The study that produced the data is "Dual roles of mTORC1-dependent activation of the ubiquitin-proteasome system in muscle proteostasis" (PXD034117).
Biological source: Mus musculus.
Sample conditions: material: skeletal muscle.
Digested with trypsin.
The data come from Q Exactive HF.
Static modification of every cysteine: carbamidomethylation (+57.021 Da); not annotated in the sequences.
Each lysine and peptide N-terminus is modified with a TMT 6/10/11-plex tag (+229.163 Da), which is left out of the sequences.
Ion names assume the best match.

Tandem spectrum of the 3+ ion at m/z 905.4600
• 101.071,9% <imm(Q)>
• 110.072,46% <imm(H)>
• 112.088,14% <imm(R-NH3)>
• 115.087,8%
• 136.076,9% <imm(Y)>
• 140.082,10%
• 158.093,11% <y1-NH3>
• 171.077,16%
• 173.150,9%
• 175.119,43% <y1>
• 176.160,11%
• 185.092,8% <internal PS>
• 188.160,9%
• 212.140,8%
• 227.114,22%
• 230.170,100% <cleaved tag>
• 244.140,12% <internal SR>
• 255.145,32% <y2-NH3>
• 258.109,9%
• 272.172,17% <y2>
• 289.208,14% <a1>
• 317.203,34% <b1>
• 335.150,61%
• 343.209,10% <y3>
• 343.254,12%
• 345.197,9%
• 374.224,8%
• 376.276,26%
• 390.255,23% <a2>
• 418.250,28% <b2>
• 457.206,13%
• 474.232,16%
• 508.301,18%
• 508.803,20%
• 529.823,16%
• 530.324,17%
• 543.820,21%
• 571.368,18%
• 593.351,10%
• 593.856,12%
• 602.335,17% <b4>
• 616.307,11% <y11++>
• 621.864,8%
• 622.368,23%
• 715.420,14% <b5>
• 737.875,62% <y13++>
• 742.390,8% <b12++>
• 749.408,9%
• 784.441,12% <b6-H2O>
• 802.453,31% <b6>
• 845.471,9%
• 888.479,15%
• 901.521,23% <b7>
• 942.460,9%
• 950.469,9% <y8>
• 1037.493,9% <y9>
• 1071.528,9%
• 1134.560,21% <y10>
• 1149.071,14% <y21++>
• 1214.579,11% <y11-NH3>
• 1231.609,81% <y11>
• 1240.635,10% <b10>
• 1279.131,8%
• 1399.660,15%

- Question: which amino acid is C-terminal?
  Arginine, R.

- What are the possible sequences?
  STPSLSVHSDSRPPSSTYQQAPR
P(correct): 0.90